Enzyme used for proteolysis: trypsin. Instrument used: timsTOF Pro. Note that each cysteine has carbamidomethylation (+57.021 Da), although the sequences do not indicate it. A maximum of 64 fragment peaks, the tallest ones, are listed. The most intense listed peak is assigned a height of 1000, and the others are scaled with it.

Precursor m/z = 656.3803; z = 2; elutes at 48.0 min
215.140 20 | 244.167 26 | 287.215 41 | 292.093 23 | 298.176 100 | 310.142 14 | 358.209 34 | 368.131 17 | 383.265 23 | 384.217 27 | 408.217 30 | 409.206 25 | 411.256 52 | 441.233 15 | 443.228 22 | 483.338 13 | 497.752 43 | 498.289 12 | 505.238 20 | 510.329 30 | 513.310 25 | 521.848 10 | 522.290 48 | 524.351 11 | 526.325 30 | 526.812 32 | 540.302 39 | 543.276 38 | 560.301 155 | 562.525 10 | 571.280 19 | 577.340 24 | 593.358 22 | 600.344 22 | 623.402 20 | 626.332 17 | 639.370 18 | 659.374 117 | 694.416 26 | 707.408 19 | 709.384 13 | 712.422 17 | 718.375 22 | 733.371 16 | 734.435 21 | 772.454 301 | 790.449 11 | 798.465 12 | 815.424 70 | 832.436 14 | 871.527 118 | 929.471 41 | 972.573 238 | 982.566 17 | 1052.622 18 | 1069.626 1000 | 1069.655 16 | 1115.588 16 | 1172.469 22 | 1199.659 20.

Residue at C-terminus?
The residue is lysine (K).

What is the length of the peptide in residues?
The peptide is 12 residues long.

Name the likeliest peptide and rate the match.
IEPTVIVTTNPK
Match probability: 99%

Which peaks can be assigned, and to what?
1069.626 (y10); 772.454 (y7); 972.573 (y9); 560.301 (y5); 871.527 (y8); 659.374 (y6); 298.176 (internal-PTV); 522.290 (b5-H2O); 540.302 (b5); 543.276 (y5-NH3); 358.209 (y3); 526.812 (y10-NH3^2); 510.329 (internal-PTVIV); 244.167 (y2); 734.435 (b7-H2O); 215.140 (a2); 441.233 (b4)

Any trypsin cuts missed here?
It has none.